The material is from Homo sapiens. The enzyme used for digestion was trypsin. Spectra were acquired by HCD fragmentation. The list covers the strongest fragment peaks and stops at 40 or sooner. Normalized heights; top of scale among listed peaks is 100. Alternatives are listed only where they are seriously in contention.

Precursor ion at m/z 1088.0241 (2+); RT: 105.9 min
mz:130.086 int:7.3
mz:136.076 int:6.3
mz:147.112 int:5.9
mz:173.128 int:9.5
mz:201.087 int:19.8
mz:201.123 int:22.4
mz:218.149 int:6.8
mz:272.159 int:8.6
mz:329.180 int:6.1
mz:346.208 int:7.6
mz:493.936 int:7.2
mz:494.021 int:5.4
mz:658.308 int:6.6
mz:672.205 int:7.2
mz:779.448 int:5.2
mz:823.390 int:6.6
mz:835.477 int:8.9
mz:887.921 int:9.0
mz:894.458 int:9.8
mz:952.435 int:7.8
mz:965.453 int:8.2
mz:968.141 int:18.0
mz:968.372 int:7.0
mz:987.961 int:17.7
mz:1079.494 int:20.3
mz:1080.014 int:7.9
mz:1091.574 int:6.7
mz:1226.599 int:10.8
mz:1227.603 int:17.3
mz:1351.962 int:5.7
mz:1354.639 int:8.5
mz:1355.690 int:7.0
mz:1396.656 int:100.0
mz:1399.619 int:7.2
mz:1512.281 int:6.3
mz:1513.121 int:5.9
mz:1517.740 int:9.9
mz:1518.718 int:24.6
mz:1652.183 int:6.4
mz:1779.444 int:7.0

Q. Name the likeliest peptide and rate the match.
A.
- SLAEEQYQDFEARYVQAK 99%

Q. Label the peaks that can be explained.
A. 130.09: y1-17; 136.08: immonium Y; 147.11: y1; 173.13: a2; 201.12: b2; 218.15: y2; 272.16: b3; 329.18: y3-17; 346.21: y3; 658.31: b6; 823.39: y13^2+; 835.48: y7; 887.92: y14^2+; 952.44: y15^2+; 987.96: y16^2+; 1079.49: prec-17^2+; 1226.60: y10; 1517.74: y12

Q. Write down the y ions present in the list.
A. y1, y2, y3, y7, y10, y12, y13, y14, y15 and y16.

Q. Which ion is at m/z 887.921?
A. m/z 887.921 is identified as y14^2+, representing the last 14 residues (EQYQDFEARYVQAK), charge 2+.

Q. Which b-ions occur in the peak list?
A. b2, b3 and b6.